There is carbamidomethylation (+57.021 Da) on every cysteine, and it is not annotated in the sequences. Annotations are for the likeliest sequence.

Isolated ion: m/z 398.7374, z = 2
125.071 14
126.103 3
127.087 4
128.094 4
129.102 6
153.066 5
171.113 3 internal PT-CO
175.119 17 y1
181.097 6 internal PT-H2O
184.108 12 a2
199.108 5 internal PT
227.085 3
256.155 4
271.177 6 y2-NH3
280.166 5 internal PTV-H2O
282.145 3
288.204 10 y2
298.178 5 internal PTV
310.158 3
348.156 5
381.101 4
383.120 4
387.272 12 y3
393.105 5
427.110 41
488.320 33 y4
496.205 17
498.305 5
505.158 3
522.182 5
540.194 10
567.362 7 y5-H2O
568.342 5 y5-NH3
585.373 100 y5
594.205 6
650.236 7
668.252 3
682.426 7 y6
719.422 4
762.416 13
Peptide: NPPTVLR
Estimated probability: 0.99
Modified residues: none
Chemical formula: C35H61N11O10
Matched intensity: 56%
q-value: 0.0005
Protein: Ribosome biogenesis regulatory protein homolog (Rrs1, Q9CYH6)
Residues: 45-51
Organism: Mus musculus
Measured neutral mass: 795.460 Da
Order taken from the database: none

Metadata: Taxonomy: Mus musculus. The sample: strain: EGFP-SSC cell line; material: spermatogonial stem cell lysate; treatment: H3K9me2 peptide bait; time: 48 h differentiation co-culture; extract: biotin-streptavidin peptide pull-down, on-bead digest. Digestion of the proteins employed trypsin. Which instrument? Orbitrap Fusion Lumos. Peaks come from MaxQuant's processed lists, in which most multiply charged fragments are given as 1+.